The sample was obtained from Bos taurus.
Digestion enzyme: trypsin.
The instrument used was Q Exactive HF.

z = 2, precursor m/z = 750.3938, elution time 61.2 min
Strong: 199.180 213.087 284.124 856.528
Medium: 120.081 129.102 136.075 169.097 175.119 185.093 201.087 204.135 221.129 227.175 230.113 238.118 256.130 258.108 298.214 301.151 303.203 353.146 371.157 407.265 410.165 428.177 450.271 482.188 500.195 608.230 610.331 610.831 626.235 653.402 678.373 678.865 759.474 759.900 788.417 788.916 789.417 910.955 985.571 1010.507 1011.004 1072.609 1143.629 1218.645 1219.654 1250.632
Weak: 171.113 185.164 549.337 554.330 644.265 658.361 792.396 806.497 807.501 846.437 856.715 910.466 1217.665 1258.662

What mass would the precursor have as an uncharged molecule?
First m/z − 1.00728, then × 2: 1498.773 Da.

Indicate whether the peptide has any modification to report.
Yes, the peptide is modified: deamidation on N4.

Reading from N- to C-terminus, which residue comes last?
Lysine (K)

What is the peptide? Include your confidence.
#1 GSPN[+0.9840]ASEPPLVFVGK, probability 0.99

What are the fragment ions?
120.08 (immonium F); 129.10 (y1-H2O+); 204.14 (y2+); 284.12 (internal PN[+0.9840]A); 303.20 (y3+); 371.16 (internal SPN[+0.9840]A); 407.27 (internal PPLV); 410.17 (b5-H2O+); 428.18 (b5+); 450.27 (y4+); 500.20 (internal PN[+0.9840]ASE); 549.34 (y5+); 554.33 (internal PPLVF); 626.24 (b7-H2O+); 644.27 (b7+); 653.40 (internal PPLVFV); 678.37 (y13++); 759.47 (y7+); 856.53 (y8+); 985.57 (y9+); 1072.61 (y10+); 1143.63 (y11+); 1258.66 (y12+)

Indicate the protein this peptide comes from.
Cytosol aminopeptidase (LAP3, P00727), residues 268 to 282.

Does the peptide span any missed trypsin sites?
There are none.

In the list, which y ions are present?
y2, y3, y4, y5, y7, y8, y9, y10, y11, y12 and y13.

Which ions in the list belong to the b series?
b5 and b7.